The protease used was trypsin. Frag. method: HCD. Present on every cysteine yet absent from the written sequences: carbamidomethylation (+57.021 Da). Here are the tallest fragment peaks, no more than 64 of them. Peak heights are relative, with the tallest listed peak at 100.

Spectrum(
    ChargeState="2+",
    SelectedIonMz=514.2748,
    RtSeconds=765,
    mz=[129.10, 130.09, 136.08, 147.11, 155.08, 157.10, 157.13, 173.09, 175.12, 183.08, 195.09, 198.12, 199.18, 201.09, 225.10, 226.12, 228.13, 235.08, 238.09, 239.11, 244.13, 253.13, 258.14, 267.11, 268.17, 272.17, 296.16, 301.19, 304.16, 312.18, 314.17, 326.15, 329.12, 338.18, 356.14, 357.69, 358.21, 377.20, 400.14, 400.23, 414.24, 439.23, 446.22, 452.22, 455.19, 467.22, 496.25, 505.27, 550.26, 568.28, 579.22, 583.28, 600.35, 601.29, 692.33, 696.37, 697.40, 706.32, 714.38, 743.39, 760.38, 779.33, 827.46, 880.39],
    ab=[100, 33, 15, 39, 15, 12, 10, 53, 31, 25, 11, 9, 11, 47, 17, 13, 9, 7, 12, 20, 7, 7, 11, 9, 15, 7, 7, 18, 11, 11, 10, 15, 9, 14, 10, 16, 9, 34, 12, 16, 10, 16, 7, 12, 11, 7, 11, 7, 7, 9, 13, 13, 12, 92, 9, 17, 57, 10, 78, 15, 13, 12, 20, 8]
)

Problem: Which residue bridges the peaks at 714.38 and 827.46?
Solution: A residue mass of 113.08, that of leucine or isoleucine (L/I), matches the observed gap of 113.08.

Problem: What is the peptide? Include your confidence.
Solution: EAILSHTEK (prob. 99%)

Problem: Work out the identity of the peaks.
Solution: y1-H2O+ = 129.10 | y5+ = 601.29 | y6+ = 714.38 | a2+ = 173.09 | b2+ = 201.09 | y1+ = 147.11 | y3+ = 377.20 | y1-NH3+ = 130.09 | b2-H2O+ = 183.08 | y7+ = 827.46 | internal HT = 239.11 | internal SH = 225.10 | y6-H2O+ = 696.37 | internal LSHT = 439.23 | y6++ = 357.69 | internal SHT = 326.15 | internal LSH = 338.18 | y5-H2O+ = 583.28 | y4-H2O+ = 496.25 | internal SHTE = 455.19 | y2-H2O+ = 258.14 | b3+ = 314.17 | y7++ = 414.24 | b3-H2O+ = 296.16 | prec-H2O++ = 505.27

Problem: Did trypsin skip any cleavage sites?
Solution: No site was missed.

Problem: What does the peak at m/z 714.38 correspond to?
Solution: You are looking at y6+ at m/z 714.38, which corresponds to the last 6 residues (LSHTEK), charge 1+.

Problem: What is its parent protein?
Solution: Scavenger receptor cysteine-rich type 1 protein M130 (CD163, Q86VB7), residues 1143 to 1151.